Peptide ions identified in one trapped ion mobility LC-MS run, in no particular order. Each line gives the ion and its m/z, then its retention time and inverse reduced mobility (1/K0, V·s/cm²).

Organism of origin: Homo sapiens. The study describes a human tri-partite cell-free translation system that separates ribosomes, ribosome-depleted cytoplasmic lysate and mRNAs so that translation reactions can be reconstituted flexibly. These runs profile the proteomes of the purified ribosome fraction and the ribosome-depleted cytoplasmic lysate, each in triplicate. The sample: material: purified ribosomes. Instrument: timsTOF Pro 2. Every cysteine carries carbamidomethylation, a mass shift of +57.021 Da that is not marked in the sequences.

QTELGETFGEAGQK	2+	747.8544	43.7	0.995
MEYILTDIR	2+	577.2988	72.9	0.913
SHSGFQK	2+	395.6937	6.0	0.722
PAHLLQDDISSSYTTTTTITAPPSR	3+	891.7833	68.2	1.019
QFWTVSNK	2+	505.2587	47.1	0.821
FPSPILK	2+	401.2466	58.5	0.735
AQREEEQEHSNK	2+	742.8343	1.2	0.962
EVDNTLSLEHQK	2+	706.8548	29.3	0.980
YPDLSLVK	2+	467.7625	63.4	0.800
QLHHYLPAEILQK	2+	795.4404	50.9	1.052
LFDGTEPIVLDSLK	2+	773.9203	94.7	1.015
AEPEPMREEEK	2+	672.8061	14.6	0.930
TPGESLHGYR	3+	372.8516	18.3	0.726
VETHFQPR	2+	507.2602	17.2	0.836
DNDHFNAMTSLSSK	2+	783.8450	45.7	1.002
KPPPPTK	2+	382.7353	5.6	0.723
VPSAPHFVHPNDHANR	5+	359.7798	24.4	0.720
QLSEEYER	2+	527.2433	19.8	0.866
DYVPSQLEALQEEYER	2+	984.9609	86.3	1.136
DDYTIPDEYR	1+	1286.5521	52.9	1.540
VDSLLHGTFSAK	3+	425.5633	48.8	0.789